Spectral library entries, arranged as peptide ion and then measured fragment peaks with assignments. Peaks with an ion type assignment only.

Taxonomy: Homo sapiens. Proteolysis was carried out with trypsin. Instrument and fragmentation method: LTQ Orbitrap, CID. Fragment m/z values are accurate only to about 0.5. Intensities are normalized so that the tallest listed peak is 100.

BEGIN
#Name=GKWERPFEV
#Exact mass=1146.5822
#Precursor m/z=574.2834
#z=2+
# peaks
[186.13, 11] [b2]
[229.19, 4] [y2-18]
[372.34, 12] [b3]
[483.44, 9] [b4-18]
[484.49, 4] [b4-18 M+1]
[491.28, 11] [y4]
[501.48, 14] [b4]
[502.30, 2] [b4 M+1]
[506.96, 12] [b8-18(2+)]
[515.84, 66] [b8(2+)]
[647.47, 19] [y5]
[648.50, 3] [y5 M+1]
[657.44, 27] [b5]
[776.54, 38] [y6]
[777.60, 5] [y6 M+1]
[901.61, 10] [b7]
[902.66, 2] [b7 M+1]
[962.57, 100] [y7]
[963.55, 22] [y7 M+1]
[1030.65, 7] [b8]
END
Probability correct: 99%